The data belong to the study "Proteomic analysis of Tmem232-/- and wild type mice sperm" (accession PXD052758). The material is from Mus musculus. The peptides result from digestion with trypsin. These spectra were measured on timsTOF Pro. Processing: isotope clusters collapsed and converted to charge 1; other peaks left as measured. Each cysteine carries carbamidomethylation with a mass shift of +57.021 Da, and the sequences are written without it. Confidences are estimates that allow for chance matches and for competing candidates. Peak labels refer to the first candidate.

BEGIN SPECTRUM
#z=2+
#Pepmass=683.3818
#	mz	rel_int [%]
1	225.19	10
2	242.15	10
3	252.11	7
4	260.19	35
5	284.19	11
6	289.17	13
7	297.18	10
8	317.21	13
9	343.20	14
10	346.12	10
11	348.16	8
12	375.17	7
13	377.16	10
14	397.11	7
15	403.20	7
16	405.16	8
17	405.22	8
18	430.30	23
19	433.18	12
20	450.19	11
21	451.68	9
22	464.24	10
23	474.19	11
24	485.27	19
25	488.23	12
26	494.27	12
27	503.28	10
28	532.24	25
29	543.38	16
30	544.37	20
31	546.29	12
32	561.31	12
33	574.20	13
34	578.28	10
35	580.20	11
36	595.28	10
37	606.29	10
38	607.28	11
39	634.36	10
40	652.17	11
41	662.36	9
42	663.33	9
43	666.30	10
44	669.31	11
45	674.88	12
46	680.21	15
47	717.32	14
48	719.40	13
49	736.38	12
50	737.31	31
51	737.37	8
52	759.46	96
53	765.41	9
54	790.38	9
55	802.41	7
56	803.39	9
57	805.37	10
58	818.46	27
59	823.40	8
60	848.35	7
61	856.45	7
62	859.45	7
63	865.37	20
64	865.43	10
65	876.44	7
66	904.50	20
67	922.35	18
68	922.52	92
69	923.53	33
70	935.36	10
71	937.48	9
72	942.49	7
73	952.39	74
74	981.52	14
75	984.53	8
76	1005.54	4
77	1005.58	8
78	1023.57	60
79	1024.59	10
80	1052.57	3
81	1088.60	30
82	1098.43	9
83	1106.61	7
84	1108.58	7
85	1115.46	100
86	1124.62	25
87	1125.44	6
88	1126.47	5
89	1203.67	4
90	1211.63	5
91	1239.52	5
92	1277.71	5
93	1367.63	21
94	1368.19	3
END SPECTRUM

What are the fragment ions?
260.19	y2 +LK
430.30	y4 +GI
543.38	y5 +L
759.46	y7 +SE
922.52	y8 +Y
1023.57	y9 +T
1124.62	y10 +T
242.15	b3 +AGL
343.20	b4 +T
823.40	b8
904.50	y8-H2O
1005.54	y9-H2O
503.28	y9-H2O++
1106.61	y10-H2O
1277.71	y12-NH3
805.37	b8-H2O
674.88	p-NH3++

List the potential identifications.
AGLTTYSELGILK
Estimated probability: 0.99

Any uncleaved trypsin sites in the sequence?
None were missed.

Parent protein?
Cation channel sperm-associated auxiliary subunit beta (Catsperb, A2RTF1), residues 477 to 489.